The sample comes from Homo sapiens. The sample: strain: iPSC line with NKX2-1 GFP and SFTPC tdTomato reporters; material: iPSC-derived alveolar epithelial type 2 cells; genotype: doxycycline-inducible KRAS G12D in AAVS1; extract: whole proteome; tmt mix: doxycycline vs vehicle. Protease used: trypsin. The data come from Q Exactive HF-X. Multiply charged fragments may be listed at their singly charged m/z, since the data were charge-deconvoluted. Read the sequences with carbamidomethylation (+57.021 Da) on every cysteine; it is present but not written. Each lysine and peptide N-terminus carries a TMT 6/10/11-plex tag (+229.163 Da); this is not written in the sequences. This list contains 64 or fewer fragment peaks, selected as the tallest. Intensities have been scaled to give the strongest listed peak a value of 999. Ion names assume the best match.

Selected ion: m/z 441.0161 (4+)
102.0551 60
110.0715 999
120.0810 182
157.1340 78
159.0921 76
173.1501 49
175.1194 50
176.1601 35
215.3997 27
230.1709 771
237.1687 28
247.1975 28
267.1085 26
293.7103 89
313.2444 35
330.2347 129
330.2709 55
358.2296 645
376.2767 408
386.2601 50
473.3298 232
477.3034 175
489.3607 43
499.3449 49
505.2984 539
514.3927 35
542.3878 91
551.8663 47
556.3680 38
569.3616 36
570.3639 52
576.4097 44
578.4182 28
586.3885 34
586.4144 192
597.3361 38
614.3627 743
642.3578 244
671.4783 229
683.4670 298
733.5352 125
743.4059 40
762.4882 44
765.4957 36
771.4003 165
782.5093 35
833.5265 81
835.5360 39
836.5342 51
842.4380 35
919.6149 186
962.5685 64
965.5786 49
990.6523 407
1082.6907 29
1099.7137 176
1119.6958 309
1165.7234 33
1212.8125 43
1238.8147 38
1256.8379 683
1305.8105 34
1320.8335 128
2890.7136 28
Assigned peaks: 376.28 is y1 +K; 733.54 is y2 +K; 919.61 is y3 +W; 990.65 is y4 +A; 1119.70 is y5 +E; 358.23 is b1 +Q; 505.30 is b2 +F; 642.36 is b3 +H; 771.40 is b4 +E; 842.44 is b5 +A; 330.23 is a1; 477.30 is a2; 614.36 is a3; 743.41 is a4; 267.11 is int HE; 102.06 is E immonium; 110.07 is H immonium; 120.08 is F immonium; 159.09 is W immonium; 230.17 is intact tag
Call: QFHEAWKK
Probability: 0.99
Formula: C75[13C]12H132N17[15N]3O18
Theoretical neutral mass: 1760.0342 Da
Share of listed intensity explained: 64%
Cleavages seen: 7 of 7
Protein match: Microtubule-actin cross-linking factor 1, isoforms 6/7 (MACF1, O94854)
Protein's organism: Homo sapiens